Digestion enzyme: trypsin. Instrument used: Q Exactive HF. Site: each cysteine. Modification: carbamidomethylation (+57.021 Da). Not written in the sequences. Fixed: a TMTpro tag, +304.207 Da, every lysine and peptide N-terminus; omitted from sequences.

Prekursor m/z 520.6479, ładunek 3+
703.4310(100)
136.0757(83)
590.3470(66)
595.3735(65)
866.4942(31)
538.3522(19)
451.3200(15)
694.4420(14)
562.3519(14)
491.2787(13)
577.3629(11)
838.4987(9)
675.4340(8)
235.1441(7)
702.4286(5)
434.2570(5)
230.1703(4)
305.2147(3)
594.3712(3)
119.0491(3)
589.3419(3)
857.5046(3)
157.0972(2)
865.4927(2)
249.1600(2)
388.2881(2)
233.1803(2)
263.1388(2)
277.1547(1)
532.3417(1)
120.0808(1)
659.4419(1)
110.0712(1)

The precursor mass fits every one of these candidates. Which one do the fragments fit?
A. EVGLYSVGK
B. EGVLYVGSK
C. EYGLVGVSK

Answer: B (EGVLYVGSK). Matched b and y ions: 7 for A, 10 for B and 5 for C.

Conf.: 0.99
Fragment annotation: 451.3200: y1, 538.3522: y2, 595.3735: y3, 694.4420: y4, 857.5046: y5, 434.2570: b1, 491.2787: b2, 590.3470: b3, 703.4310: b4, 866.4942: b5, 577.3629: y3-H2O, 562.3519: a3, 675.4340: a4, 838.4987: a5, 157.0972: int. GV, 235.1441: int. YV-CO, 249.1600: int. LY-CO, 263.1388: int. YV, 277.1547: int. LY, 136.0757: imm Y, 305.2147: cleaved tag